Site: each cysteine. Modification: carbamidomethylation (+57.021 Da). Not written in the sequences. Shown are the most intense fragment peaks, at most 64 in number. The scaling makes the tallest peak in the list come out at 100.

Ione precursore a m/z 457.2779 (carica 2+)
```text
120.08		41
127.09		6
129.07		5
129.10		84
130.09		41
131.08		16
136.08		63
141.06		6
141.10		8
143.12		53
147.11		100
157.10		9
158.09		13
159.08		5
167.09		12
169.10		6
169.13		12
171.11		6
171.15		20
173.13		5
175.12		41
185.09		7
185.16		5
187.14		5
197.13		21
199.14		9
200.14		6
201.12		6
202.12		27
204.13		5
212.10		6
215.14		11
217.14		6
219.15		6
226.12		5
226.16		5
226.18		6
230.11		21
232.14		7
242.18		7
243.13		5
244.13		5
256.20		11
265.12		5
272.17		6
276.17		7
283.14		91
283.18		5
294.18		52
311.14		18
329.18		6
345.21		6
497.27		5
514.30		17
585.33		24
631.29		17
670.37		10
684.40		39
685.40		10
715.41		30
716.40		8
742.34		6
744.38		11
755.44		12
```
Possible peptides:
1. VVAQEIVR, leaning
Neutral mass: 912.541 Da
Matched peaks: {"y1-NH3": 158.09, "a2": 171.15, "y1": 175.12, "b2": 199.14, "a3": 242.18, "y6": 715.41}

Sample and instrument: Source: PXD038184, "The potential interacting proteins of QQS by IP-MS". Sample source (organism): Arabidopsis thaliana. The study looks for proteins that interact with QQS during Arabidopsis pollen development. Anther proteins from wild type and from plants overexpressing tagged QQS (35S:QQS-Flag or 35S:QQS-GFP) at flower stages 12-15 were immunoprecipitated with anti-Flag or GFP-Trap beads and analysed by mass spectrometry. Conditions of this sample: material: anthers; time: flower stage 12-15; extract: immunoprecipitate. The peptides result from digestion with trypsin. The instrument in this experiment was LTQ; ions were fragmented by HCD.